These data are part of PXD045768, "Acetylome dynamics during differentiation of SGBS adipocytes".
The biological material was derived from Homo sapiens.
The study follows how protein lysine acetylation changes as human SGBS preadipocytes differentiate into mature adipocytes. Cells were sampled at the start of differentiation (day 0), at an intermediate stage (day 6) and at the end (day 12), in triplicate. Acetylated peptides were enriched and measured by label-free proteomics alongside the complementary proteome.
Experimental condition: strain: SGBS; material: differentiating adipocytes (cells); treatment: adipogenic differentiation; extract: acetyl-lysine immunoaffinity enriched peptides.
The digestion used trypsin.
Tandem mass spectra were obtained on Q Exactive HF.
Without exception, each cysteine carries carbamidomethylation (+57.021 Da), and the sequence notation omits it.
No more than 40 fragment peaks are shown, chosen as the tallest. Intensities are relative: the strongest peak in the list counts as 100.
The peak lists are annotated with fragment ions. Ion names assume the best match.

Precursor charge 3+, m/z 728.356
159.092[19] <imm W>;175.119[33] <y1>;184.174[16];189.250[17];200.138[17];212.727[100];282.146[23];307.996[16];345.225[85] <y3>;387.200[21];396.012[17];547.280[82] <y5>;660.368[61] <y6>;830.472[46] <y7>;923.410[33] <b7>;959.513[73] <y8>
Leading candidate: WLHNEDQMAVEK(ac)LSDGIR
Certainty: probable
Calculated mass: 2182.0477 Da; Cleavages seen: 7 of 17; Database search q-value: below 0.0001; Taxon: Homo sapiens; Order taken from the database: W1-Q7, M8-V10, S14-D15, G16-I17